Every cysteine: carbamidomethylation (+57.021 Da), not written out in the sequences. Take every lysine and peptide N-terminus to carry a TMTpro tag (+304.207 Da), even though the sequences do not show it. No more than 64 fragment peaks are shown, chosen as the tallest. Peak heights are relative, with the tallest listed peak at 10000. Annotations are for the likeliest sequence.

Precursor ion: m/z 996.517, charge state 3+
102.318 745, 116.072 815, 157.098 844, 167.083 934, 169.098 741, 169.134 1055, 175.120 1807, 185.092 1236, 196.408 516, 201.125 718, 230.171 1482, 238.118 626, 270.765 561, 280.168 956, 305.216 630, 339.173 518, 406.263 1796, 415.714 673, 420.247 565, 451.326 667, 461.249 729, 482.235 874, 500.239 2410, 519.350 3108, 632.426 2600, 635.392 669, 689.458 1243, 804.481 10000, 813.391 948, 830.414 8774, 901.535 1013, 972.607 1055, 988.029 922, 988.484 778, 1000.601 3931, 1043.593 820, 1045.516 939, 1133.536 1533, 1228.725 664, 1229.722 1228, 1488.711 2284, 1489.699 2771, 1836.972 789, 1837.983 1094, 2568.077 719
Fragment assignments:
y1	175.120
y4	461.249
y8	830.414
y8++	415.714
y10	1045.516
y15	1488.711
b1	406.263
b2	519.350
b3	632.426
b4	689.458
b5	804.481
b6	901.535
b7	1000.601
y8-NH3	813.391
b16-H2O	1837.983
a7	972.607
int. PS-CO	157.098
int. PS-H2O	167.083
int. PA	169.098
int. PS	185.092
int. SL	201.125
int. PSLSD	500.239
cleaved tag	305.216
Top candidate: TLLGDPVPSLSDPASTSSQPGSQSQAR
Certainty: 0.90
Modified residues: only the fixed ones | Molecular formula: C119[13C]7H208N34[15N]2O47 | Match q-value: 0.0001 | Organism: Mus musculus | Observed mass: 2986.529 Da | Residues the ladder does not order: P8-D12, P13-S17, S18-Q19, P20-Q23, S24-A26

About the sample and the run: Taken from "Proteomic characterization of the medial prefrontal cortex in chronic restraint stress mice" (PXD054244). Derived from Mus musculus. Recorded for this sample: material: medial prefrontal cortex. The protease here was trypsin. Acquisition was done on Orbitrap Fusion Lumos.